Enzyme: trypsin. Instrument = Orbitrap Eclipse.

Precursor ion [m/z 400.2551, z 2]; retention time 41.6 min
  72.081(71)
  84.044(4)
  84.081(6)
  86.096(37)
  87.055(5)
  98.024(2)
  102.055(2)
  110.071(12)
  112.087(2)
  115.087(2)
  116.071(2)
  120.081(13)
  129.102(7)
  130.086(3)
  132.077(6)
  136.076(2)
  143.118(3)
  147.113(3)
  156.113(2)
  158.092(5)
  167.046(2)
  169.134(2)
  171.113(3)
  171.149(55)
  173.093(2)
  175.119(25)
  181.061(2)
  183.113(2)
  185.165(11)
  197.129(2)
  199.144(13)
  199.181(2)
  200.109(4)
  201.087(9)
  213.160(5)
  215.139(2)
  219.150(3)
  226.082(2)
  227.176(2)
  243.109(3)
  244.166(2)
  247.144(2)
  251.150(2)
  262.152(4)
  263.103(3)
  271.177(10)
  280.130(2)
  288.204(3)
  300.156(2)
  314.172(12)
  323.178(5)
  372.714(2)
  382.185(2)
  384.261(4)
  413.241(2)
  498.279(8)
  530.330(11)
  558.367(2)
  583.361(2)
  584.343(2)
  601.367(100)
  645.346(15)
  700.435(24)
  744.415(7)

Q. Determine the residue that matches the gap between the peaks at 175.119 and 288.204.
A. The residue matching the gap of 113.085 is leucine or isoleucine (L/I), residue mass 113.084.

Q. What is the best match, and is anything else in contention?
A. VVAELLR
Confidence in the match: 0.99
Runners-up: -

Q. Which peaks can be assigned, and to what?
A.
601.367	y5
72.081	imm. V
171.149	a2
86.096	imm. L/I
175.119	y1
700.435	y6
199.144	b2
314.172	internal AEL
530.330	y4
271.177	y2-NH3
201.087	internal AE
158.092	y1-NH3
84.044	imm. E-H2O
384.261	y3-NH3
288.204	y2
143.118	internal VA-CO
171.113	internal VA
112.087	imm. R-NH3
300.156	internal VAE
199.181	internal LL-CO
583.361	y5-H2O
227.176	internal LL
173.093	internal AE-CO
102.055	imm. E
584.343	y5-NH3
413.241	internal VAEL

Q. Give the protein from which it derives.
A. Uncharacterized protein (TGME49_225280, S8GF20), residues 1394 to 1400 (other genes whose proteins hold it: 1).